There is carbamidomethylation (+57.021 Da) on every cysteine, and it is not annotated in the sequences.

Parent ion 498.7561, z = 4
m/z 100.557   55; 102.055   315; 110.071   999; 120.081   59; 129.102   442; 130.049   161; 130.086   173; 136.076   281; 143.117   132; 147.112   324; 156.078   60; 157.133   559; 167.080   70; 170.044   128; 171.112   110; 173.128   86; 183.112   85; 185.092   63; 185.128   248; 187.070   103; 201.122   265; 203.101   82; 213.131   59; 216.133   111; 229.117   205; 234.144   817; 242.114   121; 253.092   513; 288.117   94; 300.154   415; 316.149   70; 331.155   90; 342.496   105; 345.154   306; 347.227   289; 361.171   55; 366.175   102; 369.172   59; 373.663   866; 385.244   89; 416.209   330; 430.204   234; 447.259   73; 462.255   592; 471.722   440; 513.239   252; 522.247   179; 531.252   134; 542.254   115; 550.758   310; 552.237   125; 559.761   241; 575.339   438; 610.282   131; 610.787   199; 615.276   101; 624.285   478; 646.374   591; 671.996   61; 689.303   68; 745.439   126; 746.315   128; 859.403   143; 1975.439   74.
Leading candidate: HDLADHGITTGEVAIDISK [very high]
Mods: none | Formula: C85H138N24O31 | Theoretical neutral mass: 1990.9960 Da | Error: -0.3 ppm | Measured neutral mass: 1990.995 Da | Stretches of unproven order: H1-D2, A4-D5
Matched peaks:
mz,ion
102.06,imm. E
110.07,imm. H
129.10,y1-H2O
130.09,y1-NH3
143.12,internal GI-CO
147.11,y1
157.13,internal LA-CO
171.11,internal GI
173.13,internal IS-CO
183.11,internal IS-H2O
185.09,internal TT-H2O
185.13,internal LA
187.07,internal AD
201.12,internal IS
203.10,internal TT
216.13,y2-H2O
229.12,internal DL
234.14,y2
253.09,b2
288.12,internal TGE
300.15,internal DLA
316.15,internal DIS
345.15,b6^2
347.23,y3
366.18,b3
373.66,b7^2
430.20,b8^2
462.26,y4
471.72,b9-H2O^2
522.25,b10-H2O^2
531.25,b10^2
550.76,b11-H2O^2
552.24,b5
559.76,b11^2
575.34,y5
615.28,b12-H2O^2
624.29,b12^2
646.37,y6
689.30,b6
745.44,y7
746.32,b7
859.40,b8

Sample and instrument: Protein digestion was performed with trypsin. Measured on Q Exactive (HCD).